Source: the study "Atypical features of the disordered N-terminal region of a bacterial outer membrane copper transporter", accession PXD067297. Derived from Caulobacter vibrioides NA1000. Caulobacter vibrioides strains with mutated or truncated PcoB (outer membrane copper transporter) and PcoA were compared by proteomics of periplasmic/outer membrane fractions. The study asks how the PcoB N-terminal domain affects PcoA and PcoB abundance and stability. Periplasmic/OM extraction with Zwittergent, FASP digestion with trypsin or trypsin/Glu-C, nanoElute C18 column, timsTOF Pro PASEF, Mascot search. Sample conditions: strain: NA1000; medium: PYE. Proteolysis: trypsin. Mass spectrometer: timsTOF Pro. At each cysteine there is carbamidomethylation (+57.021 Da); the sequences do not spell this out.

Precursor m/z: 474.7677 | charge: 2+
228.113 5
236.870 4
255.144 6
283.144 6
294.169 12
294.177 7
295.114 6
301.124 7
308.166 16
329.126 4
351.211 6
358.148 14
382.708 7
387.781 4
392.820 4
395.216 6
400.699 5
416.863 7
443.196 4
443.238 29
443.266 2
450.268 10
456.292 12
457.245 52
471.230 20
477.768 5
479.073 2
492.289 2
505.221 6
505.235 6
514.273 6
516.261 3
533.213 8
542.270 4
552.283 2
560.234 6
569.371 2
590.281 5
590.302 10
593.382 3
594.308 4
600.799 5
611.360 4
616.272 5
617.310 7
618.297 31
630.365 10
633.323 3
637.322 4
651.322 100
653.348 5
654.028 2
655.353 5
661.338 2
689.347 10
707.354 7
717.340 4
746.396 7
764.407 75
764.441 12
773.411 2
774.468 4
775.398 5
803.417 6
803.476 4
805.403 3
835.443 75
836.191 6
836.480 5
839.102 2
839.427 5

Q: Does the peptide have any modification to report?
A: Nope.

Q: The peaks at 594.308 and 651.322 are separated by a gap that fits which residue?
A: Subtraction gives 57.014, which matches the residue mass of glycine (G) (57.021).

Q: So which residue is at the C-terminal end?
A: That is lysine (K).

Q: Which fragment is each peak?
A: 294.177 [y2], 358.148 [internal GHY], 382.708 [y6^2+], 457.245 [y3], 471.230 [internal IGHY], 492.289 [b5], 505.221 [internal GHYF], 594.308 [y4], 651.322 [y5], 655.353 [b6], 764.407 [y6], 835.443 [y7]

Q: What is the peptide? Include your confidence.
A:
* LAIGHYFK, probability 0.99

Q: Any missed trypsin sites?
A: None.